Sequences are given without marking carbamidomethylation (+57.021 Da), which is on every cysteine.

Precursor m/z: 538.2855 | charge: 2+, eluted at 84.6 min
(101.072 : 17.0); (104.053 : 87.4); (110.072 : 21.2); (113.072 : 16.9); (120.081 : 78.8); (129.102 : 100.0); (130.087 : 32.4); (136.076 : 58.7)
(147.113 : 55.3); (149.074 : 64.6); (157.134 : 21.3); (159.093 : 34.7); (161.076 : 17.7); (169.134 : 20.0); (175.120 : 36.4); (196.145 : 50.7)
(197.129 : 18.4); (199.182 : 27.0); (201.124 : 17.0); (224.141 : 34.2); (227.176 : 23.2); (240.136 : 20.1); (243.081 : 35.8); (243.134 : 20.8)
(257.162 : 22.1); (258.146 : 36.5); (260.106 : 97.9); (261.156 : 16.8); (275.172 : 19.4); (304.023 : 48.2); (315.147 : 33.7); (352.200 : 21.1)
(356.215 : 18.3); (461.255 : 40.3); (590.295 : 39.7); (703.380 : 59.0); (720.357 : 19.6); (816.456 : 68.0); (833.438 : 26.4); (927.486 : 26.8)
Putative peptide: MQILEWQK (near certain, 99%)
Chemical formula: C49H78N12O13S
Monoisotopic mass: 1074.5532 Da
Error: +3.0 ppm
Explained intensity: 58%
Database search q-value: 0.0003
Precursor neutral mass: 1074.556 Da
Assignments: y1-H2O 129.10 | b2 260.11 | imm M 104.05 | y6 816.46 | y5 703.38 | y1 147.11 | y3 461.26 | y4 590.30 | y2-NH3 258.15 | b2-NH3 243.08 | imm W 159.09 | int WQ 315.15 | y1-NH3 130.09 | int IL-CO 199.18 | y7-NH3 927.49 | int IL 227.18 | y2-H2O 257.16 | int LE 243.13 | y2 275.17 | imm Q 101.07

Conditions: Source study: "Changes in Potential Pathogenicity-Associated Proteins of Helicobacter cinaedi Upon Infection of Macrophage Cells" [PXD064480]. Species of origin: Helicobacter cinaedi CCUG 18818 = ATCC BAA-847. Conditions of this sample: strain: ATCC BAA-847. The proteins underwent trypsin digestion. These spectra were measured on Q Exactive HF.